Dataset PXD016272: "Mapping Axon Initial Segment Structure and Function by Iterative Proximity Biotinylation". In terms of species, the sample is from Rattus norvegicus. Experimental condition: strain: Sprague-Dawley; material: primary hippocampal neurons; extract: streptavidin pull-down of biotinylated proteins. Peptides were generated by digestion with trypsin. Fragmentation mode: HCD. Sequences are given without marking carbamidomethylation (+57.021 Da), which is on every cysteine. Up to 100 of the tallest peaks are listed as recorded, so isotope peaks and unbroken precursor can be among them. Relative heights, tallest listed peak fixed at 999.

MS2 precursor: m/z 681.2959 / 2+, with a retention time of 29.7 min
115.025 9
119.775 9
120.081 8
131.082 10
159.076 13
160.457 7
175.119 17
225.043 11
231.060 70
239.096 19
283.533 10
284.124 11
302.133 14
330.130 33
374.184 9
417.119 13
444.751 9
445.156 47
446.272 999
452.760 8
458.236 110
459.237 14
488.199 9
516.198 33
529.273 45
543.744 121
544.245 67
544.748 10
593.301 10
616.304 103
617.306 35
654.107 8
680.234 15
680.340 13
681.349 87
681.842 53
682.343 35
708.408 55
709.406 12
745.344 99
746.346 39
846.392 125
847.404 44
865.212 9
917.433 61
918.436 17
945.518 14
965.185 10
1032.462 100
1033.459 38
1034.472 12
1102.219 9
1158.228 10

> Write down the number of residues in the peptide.
Residues: 13.

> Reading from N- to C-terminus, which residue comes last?
The residue is arginine (R).

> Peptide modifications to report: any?
Nope.

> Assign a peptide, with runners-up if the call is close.
DDVDATESAPADR
Conf.: 0.99

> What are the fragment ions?
131.082: int SA-CO; 159.076: int SA; 175.119: y1; 231.060: b2; 284.124: int PAD; 302.133: a3; 330.130: b3; 445.156: b4; 458.236: y4; 459.237: y4 M+1; 488.199: a5; 516.198: b5; 529.273: y5; 616.304: y6; 617.306: y6 M+1; 745.344: y7; 746.346: y7 M+1; 846.392: y8; 917.433: y9; 918.436: y9 M+1; 1032.462: y10; 1033.459: y10 M+1

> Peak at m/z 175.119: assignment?
m/z 175.119 is labelled y1, which refers to the last residue (R), charge 1+.

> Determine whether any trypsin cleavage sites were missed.
None.

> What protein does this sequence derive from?
Erythrocyte membrane protein band 4.1-like 3 (Epb41l3, A6KF70), residues 894 to 906; the same sequence is also encoded elsewhere (other genes: 2).